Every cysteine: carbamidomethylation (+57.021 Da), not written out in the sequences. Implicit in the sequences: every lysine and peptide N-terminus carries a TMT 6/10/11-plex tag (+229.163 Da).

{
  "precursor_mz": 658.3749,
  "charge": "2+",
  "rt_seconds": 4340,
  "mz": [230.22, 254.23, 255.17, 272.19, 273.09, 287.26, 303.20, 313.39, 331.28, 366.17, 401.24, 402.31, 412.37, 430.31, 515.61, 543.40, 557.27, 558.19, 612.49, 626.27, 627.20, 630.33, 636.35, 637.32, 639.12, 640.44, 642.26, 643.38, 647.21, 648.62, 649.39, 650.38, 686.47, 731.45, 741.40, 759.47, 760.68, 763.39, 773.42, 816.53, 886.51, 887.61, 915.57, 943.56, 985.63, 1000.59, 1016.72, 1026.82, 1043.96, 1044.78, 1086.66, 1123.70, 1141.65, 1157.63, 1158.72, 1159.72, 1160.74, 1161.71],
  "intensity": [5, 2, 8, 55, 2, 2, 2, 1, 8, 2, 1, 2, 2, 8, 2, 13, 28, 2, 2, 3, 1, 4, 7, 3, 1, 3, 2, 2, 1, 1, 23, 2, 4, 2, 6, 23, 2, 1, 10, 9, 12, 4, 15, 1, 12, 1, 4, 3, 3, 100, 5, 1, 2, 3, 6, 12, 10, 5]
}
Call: TVLSEGVEPR, near certain
Theoretical neutral mass: 1314.7346 Da | Mass error: +0.5 ppm | Backbone bonds with an ion: 9 of 9 | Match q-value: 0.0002
Peak assignments:
1044.78: b8
272.19: y2
557.27: y5
649.39: precursor-H2O++
759.47: b5
915.57: b7
543.40: b3
985.63: y9
886.51: y8
773.42: y7
816.53: b6
331.28: b1
430.31: b2
255.17: y2-NH3
741.40: b5-H2O
630.33: b4
686.47: y6
558.19: y5 isotope
254.23: y2-H2O
303.20: a1
731.45: a5
402.31: a2
1141.65: b9
1123.70: b9-H2O
401.24: y3

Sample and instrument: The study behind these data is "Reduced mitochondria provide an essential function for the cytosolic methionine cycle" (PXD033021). The sample is from Paratrimastix pyriformis. Conditions of this sample: material: cells; tmt channels: differential centrifugation subcellular fractions (LOPIT). The proteins underwent trypsin digestion. Instrument and fragmentation method: Orbitrap Fusion, CID. Fragment m/z values are accurate only to about 0.5.